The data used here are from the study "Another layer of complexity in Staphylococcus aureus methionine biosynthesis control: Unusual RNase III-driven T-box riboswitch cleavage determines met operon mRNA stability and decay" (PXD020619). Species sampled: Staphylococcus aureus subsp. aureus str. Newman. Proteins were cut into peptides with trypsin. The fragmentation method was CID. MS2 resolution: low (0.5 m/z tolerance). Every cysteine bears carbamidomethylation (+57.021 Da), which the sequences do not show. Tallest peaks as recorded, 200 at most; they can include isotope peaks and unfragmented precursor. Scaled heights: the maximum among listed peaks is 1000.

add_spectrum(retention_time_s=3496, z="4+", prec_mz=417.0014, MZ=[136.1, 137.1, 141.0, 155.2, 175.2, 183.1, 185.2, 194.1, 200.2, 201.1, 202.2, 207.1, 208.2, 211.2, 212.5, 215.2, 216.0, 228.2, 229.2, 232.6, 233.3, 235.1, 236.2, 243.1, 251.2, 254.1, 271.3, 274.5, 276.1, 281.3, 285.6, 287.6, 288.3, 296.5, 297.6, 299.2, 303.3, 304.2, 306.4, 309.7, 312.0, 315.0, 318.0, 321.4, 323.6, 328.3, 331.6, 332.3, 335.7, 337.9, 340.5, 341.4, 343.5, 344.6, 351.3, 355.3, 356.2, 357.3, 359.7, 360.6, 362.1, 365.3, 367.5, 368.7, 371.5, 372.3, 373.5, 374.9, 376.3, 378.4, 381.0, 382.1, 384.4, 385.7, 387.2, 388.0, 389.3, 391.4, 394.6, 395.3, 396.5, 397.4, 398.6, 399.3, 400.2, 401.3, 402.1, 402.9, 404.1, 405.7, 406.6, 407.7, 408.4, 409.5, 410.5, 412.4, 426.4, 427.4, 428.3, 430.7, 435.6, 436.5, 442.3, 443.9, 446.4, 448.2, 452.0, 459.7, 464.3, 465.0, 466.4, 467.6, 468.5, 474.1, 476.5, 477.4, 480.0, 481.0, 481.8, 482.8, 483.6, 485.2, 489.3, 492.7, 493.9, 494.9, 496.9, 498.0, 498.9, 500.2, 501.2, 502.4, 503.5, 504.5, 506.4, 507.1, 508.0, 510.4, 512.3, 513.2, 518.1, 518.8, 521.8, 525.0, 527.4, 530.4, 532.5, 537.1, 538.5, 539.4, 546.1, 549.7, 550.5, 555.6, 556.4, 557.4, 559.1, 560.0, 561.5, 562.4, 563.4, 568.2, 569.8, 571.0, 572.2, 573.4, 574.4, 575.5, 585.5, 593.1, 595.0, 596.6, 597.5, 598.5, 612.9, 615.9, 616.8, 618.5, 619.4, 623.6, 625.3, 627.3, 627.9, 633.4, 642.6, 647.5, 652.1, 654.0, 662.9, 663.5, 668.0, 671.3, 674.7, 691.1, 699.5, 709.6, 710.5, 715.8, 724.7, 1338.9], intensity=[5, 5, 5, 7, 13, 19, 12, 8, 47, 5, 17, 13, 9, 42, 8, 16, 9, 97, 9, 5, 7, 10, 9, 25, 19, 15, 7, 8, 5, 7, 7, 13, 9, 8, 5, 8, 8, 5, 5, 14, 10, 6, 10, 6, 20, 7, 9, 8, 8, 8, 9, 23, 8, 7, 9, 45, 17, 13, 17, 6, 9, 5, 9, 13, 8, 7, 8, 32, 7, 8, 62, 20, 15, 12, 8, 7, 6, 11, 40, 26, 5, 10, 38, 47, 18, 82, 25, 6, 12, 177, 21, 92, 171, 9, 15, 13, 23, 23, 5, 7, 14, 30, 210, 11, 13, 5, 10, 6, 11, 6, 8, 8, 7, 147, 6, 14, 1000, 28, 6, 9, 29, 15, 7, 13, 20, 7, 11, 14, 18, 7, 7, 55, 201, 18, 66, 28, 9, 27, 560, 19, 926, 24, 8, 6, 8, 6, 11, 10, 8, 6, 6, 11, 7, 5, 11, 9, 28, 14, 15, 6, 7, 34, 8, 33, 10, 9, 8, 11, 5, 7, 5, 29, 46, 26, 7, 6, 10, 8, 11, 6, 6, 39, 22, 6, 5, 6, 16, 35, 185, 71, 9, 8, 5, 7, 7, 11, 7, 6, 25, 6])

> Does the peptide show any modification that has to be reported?
Yes. What should be reported: a heavy SILAC label on K9 and a heavy SILAC label on K16.

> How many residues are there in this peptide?
The peptide is 16 residues long.

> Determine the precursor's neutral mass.
(m/z − 1.00728) × 4 = 1663.976 Da.

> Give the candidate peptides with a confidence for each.
INIAIHTGK[+8.0142]PGMVIGK[+8.0142] - near certain

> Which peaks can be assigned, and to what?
[(355.3, "y7++"), (502.4, "y10++"), (571.0, "y11++"), (381.0, "y11+++"), (627.3, "y12++"), (662.9, "y13++"), (480.0, "y14+++"), (518.1, "y15+++"), (228.2, "b2+"), (341.4, "b3+"), (654.0, "y13-H2O++"), (474.1, "y14-H2O+++"), (512.3, "y15-H2O+++"), (211.2, "b2-NH3+"), (395.3, "b4-NH3+"), (200.2, "a2+"), (396.5, "b4-NH3+ 13C")]

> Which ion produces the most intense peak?
The peak at m/z 480.0 is the ion y14+++, which here means the last 14 residues (IAIHTGKPGMVIGK), charge 3+.

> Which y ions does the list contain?
y7, y10, y11, y12, y13, y14 and y15.